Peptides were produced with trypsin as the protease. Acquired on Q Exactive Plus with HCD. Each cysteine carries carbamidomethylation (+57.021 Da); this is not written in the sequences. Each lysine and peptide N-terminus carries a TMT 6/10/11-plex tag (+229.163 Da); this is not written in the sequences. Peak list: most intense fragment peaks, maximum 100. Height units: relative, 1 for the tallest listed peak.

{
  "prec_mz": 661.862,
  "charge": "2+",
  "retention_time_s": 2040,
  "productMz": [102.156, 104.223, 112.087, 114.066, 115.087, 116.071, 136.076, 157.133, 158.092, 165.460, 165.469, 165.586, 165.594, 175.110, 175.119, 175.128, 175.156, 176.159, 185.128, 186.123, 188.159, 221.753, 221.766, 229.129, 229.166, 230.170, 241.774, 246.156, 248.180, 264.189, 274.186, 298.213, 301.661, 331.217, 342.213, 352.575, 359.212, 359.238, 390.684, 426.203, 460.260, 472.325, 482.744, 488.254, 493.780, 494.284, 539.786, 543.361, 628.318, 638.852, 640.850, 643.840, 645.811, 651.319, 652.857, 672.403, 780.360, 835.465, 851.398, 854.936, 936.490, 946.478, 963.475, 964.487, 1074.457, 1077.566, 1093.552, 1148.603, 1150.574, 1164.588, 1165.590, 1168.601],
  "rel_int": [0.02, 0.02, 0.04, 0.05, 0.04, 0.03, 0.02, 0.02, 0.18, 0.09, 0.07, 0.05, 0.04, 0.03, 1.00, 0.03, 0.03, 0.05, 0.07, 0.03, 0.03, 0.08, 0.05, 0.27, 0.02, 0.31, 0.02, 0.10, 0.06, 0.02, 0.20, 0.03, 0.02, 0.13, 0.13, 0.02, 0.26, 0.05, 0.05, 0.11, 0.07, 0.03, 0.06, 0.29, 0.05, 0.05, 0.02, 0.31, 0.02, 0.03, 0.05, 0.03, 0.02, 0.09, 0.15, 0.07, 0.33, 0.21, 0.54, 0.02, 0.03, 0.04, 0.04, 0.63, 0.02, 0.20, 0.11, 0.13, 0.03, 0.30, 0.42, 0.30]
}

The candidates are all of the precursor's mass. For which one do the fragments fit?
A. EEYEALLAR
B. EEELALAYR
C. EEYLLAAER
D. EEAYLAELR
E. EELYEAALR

A, peptide EEYEALLAR. Matched b and y ions per candidate: 15 for A, 5 for B, 7 for C, 5 for D and 7 for E.

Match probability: 0.99
Fragment matches:
175.12,y1
964.49,b6
851.40,b5
780.36,b4
230.17,intact tag
543.36,y5
488.25,b2
229.13,y2-NH3
359.21,b1
835.47,y7
1077.57,b7
158.09,y1-NH3
652.86,parent-H2O^2+
1148.60,b8
342.21,y3-NH3
331.22,a1
246.16,y2
651.32,b3
460.26,a2
672.40,y6
185.13,int. AL
359.24,y3
946.48,b6-H2O
112.09,R-NH3 immonium
472.33,y4
936.49,a6
298.21,int. ALL
136.08,Y immonium
157.13,int. AL-CO